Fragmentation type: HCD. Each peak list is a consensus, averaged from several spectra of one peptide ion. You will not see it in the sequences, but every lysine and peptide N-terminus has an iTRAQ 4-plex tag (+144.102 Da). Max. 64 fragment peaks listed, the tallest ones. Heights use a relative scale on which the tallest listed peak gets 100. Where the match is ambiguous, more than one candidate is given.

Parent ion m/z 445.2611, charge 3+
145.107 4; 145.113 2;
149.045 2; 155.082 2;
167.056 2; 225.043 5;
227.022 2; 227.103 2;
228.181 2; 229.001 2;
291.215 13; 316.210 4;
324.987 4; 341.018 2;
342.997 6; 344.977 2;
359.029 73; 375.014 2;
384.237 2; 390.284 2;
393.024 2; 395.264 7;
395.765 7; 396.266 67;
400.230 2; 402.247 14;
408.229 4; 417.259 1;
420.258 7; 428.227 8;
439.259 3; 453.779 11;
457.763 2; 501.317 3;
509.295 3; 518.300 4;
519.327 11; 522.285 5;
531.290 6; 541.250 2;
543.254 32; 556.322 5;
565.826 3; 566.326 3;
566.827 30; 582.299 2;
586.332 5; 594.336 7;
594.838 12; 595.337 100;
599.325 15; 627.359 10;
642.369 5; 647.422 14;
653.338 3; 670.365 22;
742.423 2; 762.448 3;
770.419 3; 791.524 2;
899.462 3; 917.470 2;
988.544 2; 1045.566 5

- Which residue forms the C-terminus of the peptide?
  Lysine [K].

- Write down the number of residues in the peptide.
  The peptide has 8 residues.

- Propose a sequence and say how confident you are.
  1) GPEDKVEK (very strong, 99%)

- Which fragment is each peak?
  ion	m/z
y1	291.215
y2	420.258
y3	519.327
y4	791.524
y4++	396.266
y5++	453.779
y6++	518.300
y7++	566.827
b3	428.227
b4	543.254
b5++	408.229
b6++	457.763
b7++	522.285
y2-H2O	402.247
y3-H2O	501.317
y6-H2O++	509.295
a3	400.230
parent-H2O+++	439.259
tag ion	145.107

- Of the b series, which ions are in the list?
  b3, b4, b5, b6 and b7.

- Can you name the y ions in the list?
  y1, y2, y3, y4, y5, y6 and y7.